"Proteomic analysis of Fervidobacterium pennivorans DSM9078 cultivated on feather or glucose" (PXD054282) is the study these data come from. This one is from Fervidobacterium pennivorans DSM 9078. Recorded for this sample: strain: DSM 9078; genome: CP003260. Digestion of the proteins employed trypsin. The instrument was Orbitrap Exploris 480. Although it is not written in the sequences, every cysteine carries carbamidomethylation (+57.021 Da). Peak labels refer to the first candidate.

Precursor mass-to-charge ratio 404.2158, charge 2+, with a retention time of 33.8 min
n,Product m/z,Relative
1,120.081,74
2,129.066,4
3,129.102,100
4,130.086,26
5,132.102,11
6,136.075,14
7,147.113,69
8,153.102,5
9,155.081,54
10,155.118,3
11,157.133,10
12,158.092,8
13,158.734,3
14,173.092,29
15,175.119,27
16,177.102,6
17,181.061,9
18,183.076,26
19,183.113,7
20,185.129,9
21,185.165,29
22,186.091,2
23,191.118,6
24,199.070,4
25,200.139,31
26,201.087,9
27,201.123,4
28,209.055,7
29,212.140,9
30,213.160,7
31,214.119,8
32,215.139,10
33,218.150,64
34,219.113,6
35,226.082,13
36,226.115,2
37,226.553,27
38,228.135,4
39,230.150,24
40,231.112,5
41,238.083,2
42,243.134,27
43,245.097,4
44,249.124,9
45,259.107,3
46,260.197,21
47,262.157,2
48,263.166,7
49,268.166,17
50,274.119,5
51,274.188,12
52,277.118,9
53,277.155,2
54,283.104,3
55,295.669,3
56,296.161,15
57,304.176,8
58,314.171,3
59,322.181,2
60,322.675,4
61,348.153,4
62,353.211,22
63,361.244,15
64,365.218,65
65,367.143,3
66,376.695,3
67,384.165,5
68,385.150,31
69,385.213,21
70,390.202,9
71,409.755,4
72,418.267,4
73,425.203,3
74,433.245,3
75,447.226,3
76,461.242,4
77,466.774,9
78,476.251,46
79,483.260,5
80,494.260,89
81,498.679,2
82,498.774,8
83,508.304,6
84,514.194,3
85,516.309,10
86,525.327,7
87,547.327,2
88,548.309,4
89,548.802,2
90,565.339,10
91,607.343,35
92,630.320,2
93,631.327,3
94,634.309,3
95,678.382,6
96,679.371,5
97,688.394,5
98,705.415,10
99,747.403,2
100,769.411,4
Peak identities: 147.113 y1 +K, 218.150 y2 +A, 365.218 y3 +F, 494.260 y4 +E, 607.343 y5 +I, 304.176 y5^2+, 678.382 y6 +A, 201.087 b2 +EA, 314.171 b3 +I, 129.102 y1-H2O, 130.086 y1-NH3, 200.139 y2-H2O, 201.123 y2-NH3, 476.251 y4-H2O, 183.076 b2-H2O, 296.161 b3-H2O, 425.203 b4-H2O, 173.092 a2, 157.133 int(AI-CO), 185.129 int(AI), 191.118 int(FA-CO), 215.139 int(IE-CO), 219.113 int(FA), 243.134 int(IE), 249.124 int(EF-CO), 259.107 int(EF-H2O), 277.118 int(EF), 348.153 int(EFA), 390.202 int(IEF), 461.242 int(AIEF), 120.081 imm. F
Best match: EAIEFAK [very high]
Intensity explained: 58%
Bond coverage: 6 of 6
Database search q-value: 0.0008
Protein: Glutamyl-tRNA(Gln) amidotransferase subunit A (gatA, H9UEJ7)
Organism: Fervidobacterium pennivorans
Measured neutral mass: 806.417 Da